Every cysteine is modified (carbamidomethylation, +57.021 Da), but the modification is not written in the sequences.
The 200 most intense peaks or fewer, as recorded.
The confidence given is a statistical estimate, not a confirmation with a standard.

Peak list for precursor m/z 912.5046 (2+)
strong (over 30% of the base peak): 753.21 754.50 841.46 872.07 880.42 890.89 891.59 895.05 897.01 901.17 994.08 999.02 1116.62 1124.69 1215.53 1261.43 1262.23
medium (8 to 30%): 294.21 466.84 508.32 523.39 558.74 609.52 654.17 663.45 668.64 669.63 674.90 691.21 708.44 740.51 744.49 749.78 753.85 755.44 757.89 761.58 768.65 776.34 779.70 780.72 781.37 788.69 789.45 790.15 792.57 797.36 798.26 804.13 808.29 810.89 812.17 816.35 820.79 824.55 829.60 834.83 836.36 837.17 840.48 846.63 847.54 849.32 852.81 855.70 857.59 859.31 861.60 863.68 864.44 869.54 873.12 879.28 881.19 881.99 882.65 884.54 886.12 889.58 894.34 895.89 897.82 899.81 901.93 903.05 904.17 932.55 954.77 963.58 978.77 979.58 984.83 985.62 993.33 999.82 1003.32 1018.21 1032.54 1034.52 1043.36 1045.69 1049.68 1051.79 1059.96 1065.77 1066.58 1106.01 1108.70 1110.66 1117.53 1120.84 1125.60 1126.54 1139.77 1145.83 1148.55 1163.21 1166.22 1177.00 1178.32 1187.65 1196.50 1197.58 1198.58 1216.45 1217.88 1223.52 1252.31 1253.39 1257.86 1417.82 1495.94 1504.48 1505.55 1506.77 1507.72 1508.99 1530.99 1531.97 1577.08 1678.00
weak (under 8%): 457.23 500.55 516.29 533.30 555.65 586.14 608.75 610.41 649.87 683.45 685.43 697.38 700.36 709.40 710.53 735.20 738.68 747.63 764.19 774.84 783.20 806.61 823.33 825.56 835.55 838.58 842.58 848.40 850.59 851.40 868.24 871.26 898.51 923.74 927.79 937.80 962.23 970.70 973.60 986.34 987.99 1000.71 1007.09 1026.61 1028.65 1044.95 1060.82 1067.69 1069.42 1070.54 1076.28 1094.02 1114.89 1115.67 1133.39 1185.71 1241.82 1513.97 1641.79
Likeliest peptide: none found

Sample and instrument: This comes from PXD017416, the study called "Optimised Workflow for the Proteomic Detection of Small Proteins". The sample was sourced from Bacillus subtilis subsp. subtilis str. 168. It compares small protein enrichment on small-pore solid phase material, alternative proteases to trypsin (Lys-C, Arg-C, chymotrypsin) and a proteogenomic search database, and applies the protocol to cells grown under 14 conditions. The peptides result from digestion with trypsin. Note that fragmentation was by CID. Fragment tolerance: 0.5 m/z.